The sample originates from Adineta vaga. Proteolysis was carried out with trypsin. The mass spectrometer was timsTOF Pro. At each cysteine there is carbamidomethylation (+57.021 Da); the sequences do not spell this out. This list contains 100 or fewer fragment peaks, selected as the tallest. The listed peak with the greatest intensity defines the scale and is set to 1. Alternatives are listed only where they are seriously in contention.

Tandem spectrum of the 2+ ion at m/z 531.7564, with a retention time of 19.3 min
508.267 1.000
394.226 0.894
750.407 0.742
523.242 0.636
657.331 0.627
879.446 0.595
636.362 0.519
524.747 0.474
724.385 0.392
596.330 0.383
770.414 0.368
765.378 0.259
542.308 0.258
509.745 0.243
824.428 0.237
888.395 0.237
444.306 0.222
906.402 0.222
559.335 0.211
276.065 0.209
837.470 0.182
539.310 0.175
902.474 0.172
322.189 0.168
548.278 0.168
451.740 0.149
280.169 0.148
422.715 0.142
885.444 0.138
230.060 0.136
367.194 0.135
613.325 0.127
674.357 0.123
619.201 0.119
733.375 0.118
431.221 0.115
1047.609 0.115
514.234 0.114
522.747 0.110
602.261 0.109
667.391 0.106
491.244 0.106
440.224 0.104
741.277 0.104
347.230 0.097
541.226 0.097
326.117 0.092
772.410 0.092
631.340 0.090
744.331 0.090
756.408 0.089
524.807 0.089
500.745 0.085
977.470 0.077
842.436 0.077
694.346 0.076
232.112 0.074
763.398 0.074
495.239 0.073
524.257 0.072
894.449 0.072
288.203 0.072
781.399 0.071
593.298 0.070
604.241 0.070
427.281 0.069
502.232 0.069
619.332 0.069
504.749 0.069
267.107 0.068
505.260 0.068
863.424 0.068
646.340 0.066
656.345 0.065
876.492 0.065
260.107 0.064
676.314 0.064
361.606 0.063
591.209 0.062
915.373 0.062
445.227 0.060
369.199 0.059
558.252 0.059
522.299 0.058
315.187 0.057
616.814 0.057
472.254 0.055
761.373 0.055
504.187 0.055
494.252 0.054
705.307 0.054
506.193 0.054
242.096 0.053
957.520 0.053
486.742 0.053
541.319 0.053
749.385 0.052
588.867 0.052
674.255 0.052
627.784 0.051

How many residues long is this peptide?
8 residues long.

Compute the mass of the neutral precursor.
The m/z less the proton mass (1.00728), all multiplied by 2, is 1061.498 Da.

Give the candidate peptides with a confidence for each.
  CDLDDLRR (98%)

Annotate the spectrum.
b2 = 276.07 | y4(2+) = 280.17 | y6(2+) = 394.23 | y3-NH3 = 427.28 | y3 = 444.31 | y7(2+) = 451.74 | precursor-H2O(2+) = 522.75 | precursor-NH3(2+) = 523.24 | y4-H2O = 541.32 | y4-NH3 = 542.31 | y4 = 559.34 | a5 = 591.21 | b5 = 619.20 | y5-H2O = 656.35 | y5-NH3 = 657.33 | y5 = 674.36 | y6-NH3 = 770.41 | y7-NH3 = 885.44 | b7 = 888.40 | y7 = 902.47

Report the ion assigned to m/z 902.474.
The peak at m/z 902.474 is the ion y7, which here means the last 7 residues (DLDDLRR), charge 1+.

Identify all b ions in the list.
b2, b5 and b7.

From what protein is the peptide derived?
Uncharacterized protein (OKA104_LOCUS18482, A0A815J9Y4, Adineta steineri), residues 246 to 253 (shared; other genes: 7).

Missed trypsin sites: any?
1 missed: after R7.